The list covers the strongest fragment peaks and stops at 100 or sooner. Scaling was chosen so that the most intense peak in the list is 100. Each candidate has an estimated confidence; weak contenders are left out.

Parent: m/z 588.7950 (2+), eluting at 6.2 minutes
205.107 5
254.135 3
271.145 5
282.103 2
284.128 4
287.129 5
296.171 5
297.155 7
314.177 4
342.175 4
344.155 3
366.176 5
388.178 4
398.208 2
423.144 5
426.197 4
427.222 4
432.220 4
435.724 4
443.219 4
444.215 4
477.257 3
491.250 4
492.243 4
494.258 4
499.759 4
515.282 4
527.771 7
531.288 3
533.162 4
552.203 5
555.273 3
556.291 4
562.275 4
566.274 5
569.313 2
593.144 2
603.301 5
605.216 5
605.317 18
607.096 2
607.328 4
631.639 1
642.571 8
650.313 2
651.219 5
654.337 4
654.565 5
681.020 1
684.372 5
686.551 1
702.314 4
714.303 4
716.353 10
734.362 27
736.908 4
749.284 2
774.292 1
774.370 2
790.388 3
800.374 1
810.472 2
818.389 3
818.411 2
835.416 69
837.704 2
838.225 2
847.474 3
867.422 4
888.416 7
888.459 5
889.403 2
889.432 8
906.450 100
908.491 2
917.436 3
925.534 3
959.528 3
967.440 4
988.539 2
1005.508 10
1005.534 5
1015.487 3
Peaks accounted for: y8 906.450; y7 835.416; y6 734.362; y5 605.317; y9 1005.508; y6-H2O 716.353; y8-NH3 889.432; y2-NH3 287.129; b3 271.145; y8-H2O 888.459; y3-NH3 388.178; b4 342.175; y9-H2O++ 494.258; b5 443.219; y4 492.243; b5-NH3 426.197; y7-NH3 818.389
Potential peptides:
  GNVATELSTER - 0.99
Mods: none | Chemical formula: C47H81N15O20 | Calculated mass: 1175.5782 Da | Matched intensity: 55%

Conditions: Enzyme: trypsin.